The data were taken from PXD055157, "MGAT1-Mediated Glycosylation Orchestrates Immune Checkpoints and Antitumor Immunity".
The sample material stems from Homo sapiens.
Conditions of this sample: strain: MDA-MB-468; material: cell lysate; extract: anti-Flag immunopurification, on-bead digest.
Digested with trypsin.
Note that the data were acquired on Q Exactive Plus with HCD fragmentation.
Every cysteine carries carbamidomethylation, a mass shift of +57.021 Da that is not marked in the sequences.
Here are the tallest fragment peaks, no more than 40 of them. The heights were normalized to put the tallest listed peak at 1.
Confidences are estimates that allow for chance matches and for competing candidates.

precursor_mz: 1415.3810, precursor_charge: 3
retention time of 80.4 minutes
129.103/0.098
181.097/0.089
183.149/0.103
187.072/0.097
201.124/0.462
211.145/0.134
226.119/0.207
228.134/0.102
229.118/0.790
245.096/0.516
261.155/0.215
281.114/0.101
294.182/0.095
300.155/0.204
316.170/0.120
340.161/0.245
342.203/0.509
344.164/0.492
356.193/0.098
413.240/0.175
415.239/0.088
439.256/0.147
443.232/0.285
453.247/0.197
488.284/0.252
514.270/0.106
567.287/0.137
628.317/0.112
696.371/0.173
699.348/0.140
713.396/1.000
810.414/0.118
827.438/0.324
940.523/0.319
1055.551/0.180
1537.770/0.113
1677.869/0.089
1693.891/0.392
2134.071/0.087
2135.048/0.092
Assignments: y2 = 261.155, y4 = 488.284, y6 = 713.396, y7 = 827.438, y8 = 940.523, y9 = 1055.551, y15 = 1693.891, y19 = 2134.071, b2 = 229.118, b3 = 342.203, b4 = 413.240, y1-H2O = 129.103, y6-NH3 = 696.371, y7-NH3 = 810.414, a2 = 201.124, internal AD = 187.072, internal PQ = 226.119, internal NL = 228.134, internal PM[Oxidation] = 245.096, internal IAD = 300.155, internal NPQ = 340.161, internal PM[Oxidation]V = 344.164, internal QNI = 356.193, internal PM[Oxidation]VV = 443.232, internal LNPQ = 453.247, internal PM[Oxidation]VVA = 514.270, internal PQNIN = 567.287, internal PM[Oxidation]VVAN = 628.317
Match: DLIADSNPM[Oxidation]VVANAVAALSEISESHPNSNLLDLNPQNINK
Probability: 90%
PTMs: oxidation on M9 | Chemical formula: C180H295N51O65S | Calculated monoisotopic mass: 4243.1067 Da | Matched intensity: 86% | Cleavages seen: 11 of 39 | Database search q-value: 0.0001 | Protein: AP-2 complex subunit beta (AP2B1, P63010) | Position in protein: 167-206 | Taxon: Homo sapiens | Neutral mass: 4243.121 Da | Order not fixed by the main ion series: D1-L2, D5-I21, S22-H25, P26-L31, P35-Q36, N37-I38, N39-K40